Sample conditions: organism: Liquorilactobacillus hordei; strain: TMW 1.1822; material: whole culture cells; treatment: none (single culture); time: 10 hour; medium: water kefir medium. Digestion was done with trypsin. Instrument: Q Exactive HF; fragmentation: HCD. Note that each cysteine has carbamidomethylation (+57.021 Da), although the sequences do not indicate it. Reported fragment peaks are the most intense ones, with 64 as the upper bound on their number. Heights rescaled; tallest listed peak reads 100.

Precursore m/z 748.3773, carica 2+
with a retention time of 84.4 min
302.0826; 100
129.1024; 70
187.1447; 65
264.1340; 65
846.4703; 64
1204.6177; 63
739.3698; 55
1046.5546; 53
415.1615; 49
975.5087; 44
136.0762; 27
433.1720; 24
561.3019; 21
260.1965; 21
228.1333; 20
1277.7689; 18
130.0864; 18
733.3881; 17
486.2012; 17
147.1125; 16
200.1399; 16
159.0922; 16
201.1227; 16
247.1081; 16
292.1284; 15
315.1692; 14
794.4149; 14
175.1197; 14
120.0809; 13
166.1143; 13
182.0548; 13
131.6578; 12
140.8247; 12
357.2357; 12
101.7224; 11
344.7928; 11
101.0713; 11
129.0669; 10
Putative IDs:
1. QYGTAEITAWDIK, almost certain, 99%
PTMs: none; Molecular formula: C68H102N16O22; Calculated monoisotopic mass: 1494.7355 Da; Explained intensity: 56%; Backbone bonds with an ion: 8 of 12; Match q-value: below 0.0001; Taxon: Liquorilactobacillus hordei; Order not shown by the fragments: Q1-Y2, G3-T4, T8-A9, W10-D11
Assignments:
  101.0713 a1
  129.1024 y1-H2O
  130.0864 y1-NH3
  136.0762 imm Y
  147.1125 y1
  159.0922 imm W
  260.1965 y2
  264.1340 a2
  292.1284 b2
  433.1720 b4-NH3
  561.3019 y4
  733.3881 y6
  739.3698 prec-H2O++
  846.4703 y7
  975.5087 y8
  1046.5546 y9
  1204.6177 y11